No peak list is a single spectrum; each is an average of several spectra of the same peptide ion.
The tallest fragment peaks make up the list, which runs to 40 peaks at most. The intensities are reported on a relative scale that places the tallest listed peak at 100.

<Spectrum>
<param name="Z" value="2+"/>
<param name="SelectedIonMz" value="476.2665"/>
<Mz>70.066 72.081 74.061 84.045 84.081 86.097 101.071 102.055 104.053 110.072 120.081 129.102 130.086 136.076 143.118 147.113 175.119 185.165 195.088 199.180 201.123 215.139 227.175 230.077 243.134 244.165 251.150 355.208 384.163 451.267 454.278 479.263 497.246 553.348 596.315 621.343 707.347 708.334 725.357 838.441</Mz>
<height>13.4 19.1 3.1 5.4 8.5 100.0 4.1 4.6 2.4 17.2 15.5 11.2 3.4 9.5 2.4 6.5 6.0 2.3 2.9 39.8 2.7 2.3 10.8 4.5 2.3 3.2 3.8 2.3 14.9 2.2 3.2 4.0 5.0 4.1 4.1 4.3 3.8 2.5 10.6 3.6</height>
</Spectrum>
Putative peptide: LLEVLHGNG
Confidence: confident
Mods: none
Formula: C42H70N12O13
Intensity explained: 70%
Species: Escherichia coli
Explained peaks:
| m/z | ion |
|---|---|
| 72.081 | Imm-V |
| 84.045 | Imm-E-H2O |
| 86.097 | Imm-L/I |
| 102.055 | Imm-E |
| 110.072 | Imm-H |
| 195.088 | internal-HG |
| 199.180 | a2 |
| 215.139 | internal-LE-CO |
| 227.175 | b2 |
| 230.077 | y3-NH3 |
| 243.134 | internal-LE |
| 251.150 | internal-LH |
| 384.163 | y4 |
| 479.263 | internal-EVLH |
| 497.246 | y5 |
| 596.315 | y6 |
| 707.347 | y7-H2O |
| 708.334 | y7-NH3 |
| 725.357 | y7 |
| 838.441 | y8 |

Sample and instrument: The sample under study is from Escherichia coli. MS2 fragmentation method: HCD.